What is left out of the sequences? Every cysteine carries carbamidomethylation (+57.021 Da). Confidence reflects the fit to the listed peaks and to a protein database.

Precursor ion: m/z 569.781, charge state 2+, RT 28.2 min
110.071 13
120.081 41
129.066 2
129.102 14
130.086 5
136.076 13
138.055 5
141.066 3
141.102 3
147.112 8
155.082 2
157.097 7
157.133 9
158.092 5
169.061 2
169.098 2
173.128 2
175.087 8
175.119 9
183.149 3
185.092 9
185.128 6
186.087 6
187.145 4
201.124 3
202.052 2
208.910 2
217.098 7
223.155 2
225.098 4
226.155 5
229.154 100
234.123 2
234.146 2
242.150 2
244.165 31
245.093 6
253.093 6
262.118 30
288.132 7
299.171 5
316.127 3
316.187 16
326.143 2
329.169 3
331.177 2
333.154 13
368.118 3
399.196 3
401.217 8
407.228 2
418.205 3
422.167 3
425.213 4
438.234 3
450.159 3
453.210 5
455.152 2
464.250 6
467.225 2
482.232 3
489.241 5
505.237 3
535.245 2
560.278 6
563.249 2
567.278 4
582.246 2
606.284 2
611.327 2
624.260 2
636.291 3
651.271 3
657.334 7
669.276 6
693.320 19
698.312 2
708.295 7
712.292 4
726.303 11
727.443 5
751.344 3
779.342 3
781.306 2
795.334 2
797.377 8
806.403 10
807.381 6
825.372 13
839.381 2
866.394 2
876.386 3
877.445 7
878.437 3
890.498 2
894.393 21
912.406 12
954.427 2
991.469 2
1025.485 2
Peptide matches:
1. FNALGGDGYPK: firm
Modified residues: none
Chemical formula: C52H75N13O16
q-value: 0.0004
What each peak is:
* 147.112 = y(1)
* 244.165 = y(2)
* 407.228 = y(3)
* 464.250 = y(4)
* 693.320 = y(7)
* 806.403 = y(8)
* 877.445 = y(9)
* 262.118 = b(2)
* 333.154 = b(3)
* 560.278 = b(6)
* 129.102 = y(1)-H2O
* 130.086 = y(1)-NH3
* 226.155 = y(2)-H2O
* 245.093 = b(2)-NH3
* 316.127 = b(3)-NH3
* 234.123 = a(2)
* 242.150 = int(ALG)
* 299.171 = int(NAL)
* 120.081 = immonium F
* 136.076 = immonium Y

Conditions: Enzyme used for proteolysis: trypsin. Fragmentation: HCD; instrument: Q Exactive.